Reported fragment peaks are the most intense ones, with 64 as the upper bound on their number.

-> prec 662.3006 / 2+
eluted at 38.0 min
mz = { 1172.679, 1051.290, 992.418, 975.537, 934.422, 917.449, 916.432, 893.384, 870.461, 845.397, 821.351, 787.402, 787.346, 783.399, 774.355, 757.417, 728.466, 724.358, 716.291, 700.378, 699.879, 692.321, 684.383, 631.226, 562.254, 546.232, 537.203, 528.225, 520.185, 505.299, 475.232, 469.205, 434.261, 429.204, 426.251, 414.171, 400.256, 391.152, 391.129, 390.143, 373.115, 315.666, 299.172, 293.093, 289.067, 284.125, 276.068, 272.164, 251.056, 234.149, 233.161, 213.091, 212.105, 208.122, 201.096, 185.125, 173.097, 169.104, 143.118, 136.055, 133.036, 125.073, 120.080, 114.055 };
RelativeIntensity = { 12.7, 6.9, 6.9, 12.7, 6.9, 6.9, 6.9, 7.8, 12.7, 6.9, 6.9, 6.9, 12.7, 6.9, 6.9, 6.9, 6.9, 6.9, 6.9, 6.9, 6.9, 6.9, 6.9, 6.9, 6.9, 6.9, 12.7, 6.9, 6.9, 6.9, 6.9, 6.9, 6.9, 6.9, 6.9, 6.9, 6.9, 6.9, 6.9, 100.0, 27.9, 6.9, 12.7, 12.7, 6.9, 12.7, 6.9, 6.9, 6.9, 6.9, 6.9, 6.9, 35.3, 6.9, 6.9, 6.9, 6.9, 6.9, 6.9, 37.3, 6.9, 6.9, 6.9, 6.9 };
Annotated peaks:
y(2)	293.09
y(3)	390.14
y(4)	537.20
y(7)	821.35
b(2)	185.13
b(3)	272.16
b(8)	787.40
b(9)	934.42
y(2)-NH3	276.07
y(3)-NH3	373.12
y(4)-NH3	520.19
b(9)-H2O	916.43
b(9)-NH3	917.45
immonium F	120.08
y(3)+i	391.15
First choice: IASAC(cam)GVQFPNC(cam)
Probability: 0.90
Runners-up: none
Monoisotopic mass: 1322.5747 Da | Mass error: +9.0 ppm | Share of listed intensity explained: 35% | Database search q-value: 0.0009 | From protein: Putative non-specific lipid-transfer protein AKCS9 (NLTP_6, A0A438GZ57) | Observed mass: 1322.587 Da | Order not fixed by the main ion series: I1-A2, A4-C5, G6-Q8, N11-C12

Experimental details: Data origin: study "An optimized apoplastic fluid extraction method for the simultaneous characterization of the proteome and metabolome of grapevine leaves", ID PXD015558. Taxonomy: Vitis vinifera. Digestion enzyme: trypsin. The measurements were made on TripleTOF 6600.